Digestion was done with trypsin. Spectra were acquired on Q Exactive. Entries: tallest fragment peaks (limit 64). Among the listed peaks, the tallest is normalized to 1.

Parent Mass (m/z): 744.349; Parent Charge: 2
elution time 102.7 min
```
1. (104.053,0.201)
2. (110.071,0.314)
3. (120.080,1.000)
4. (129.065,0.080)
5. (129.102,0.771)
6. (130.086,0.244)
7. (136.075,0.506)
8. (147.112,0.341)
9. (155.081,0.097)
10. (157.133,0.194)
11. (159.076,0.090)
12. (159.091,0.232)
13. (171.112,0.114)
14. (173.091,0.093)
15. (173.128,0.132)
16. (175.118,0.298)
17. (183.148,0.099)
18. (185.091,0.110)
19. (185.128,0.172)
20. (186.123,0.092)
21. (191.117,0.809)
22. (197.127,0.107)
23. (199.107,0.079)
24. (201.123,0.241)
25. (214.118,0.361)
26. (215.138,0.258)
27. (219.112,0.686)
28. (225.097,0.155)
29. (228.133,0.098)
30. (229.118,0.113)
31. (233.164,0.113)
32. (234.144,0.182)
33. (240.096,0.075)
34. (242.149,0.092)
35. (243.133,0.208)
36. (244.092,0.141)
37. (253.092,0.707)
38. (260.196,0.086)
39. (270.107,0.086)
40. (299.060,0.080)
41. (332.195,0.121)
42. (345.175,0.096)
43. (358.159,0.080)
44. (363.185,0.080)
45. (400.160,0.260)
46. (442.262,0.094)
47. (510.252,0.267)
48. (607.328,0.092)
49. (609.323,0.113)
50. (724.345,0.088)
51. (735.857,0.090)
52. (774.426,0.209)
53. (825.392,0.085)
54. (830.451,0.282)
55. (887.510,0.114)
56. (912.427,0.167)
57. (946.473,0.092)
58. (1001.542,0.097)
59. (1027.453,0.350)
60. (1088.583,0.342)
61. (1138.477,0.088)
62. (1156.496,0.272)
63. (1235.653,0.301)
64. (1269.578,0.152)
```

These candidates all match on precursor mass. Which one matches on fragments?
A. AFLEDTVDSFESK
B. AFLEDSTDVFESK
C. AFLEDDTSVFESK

Option B: AFLEDSTDVFESK.

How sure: confident
Ions assigned: 120.080: immonium F, 129.102: y1-H2O, 130.086: y1-NH3, 147.112: y1, 191.117: a2, 219.112: b2, 234.144: y2, 332.195: b3, 345.175: y3-H2O, 358.159: internal-LED, 363.185: y3, 510.252: y4, 609.323: y5, 724.345: y6, 825.392: y7, 912.427: y8, 1027.453: y9, 1138.477: y10-H2O, 1156.496: y10, 1269.578: y11